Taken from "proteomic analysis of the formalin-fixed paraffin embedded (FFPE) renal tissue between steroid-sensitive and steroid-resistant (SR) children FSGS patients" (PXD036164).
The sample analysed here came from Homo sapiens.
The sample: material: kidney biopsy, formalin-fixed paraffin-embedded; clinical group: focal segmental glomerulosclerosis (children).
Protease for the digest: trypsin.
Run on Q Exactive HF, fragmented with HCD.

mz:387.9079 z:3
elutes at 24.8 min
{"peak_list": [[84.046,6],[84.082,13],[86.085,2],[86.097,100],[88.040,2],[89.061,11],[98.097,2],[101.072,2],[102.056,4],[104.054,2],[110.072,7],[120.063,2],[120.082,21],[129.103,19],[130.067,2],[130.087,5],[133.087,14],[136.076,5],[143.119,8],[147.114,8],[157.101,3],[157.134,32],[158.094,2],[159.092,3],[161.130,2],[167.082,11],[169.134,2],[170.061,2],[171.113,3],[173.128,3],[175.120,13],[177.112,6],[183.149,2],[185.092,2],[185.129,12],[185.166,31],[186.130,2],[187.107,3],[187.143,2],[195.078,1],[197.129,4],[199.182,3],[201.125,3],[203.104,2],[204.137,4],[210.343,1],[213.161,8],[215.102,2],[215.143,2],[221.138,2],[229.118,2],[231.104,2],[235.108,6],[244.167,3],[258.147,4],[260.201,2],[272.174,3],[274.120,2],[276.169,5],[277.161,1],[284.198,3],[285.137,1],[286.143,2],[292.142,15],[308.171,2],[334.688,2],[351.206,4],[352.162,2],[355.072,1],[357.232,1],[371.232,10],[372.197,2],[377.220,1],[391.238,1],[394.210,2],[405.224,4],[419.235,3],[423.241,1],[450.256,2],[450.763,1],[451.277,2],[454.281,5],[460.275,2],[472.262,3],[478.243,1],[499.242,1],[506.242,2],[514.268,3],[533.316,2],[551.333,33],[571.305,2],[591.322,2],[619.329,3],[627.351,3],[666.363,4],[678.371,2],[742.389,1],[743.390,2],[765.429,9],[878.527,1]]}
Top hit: LVAIVDPH[+57.0215]IK (75%)
Precursor neutral mass: 1160.702 Da
Labelled peaks:
  147.114 y_1
  260.201 y_2
  454.281 y_3
  551.333 y_4
  276.169 y_4^2+
  666.363 y_5
  765.429 y_6
  878.527 y_7
  213.161 b_2
  284.198 b_3
  129.103 y_1-H2O
  130.087 y_1-NH3
  185.166 a_2
  506.242 VDPH[+57.0215] internal
  84.082 imm. K-NH3
  86.097 imm. L/I
  88.040 imm. D
  110.072 imm. H